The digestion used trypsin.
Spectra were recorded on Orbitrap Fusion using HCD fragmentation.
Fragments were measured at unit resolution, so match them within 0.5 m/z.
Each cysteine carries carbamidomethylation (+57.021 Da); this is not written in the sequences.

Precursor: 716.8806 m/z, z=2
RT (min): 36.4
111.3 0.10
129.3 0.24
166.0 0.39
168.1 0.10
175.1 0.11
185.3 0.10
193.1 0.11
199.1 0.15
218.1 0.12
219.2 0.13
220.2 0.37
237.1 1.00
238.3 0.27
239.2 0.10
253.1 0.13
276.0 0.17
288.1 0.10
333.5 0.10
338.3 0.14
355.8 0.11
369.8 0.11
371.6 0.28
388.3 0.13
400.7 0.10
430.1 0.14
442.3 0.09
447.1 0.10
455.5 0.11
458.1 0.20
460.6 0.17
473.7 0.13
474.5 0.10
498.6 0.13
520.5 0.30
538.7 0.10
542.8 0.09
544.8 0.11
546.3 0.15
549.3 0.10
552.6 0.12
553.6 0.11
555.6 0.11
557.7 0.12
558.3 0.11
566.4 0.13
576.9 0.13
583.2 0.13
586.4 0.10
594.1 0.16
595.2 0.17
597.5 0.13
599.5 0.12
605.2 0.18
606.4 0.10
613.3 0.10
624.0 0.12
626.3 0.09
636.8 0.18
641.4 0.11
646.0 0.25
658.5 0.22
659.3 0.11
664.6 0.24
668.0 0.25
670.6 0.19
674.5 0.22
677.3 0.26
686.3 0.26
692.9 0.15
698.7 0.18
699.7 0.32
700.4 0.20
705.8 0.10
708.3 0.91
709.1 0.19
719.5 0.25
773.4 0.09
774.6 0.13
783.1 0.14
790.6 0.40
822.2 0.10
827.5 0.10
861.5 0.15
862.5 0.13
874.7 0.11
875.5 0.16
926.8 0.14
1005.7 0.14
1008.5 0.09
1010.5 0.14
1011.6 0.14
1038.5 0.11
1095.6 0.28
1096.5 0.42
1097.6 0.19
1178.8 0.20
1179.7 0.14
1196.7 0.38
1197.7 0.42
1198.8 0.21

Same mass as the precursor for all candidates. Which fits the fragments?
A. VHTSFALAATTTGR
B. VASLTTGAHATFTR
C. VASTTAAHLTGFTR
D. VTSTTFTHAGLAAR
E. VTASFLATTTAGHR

Option: A; peptide: VHTSFALAATTTGR. A count of matched b and y ions gives 12 for A, 6 for B, 5 for C, 8 for D and 1 for E.

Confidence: 0.99
Fragment matches:
- y1, 175.1
- b2, 237.1
- b3, 338.3
- y7, 677.3
- prec-H2O++, 708.3
- y8-NH3, 773.4
- y8, 790.6
- b8, 827.5
- y9, 861.5
- y10, 1008.5
- y11, 1095.6
- y12, 1196.7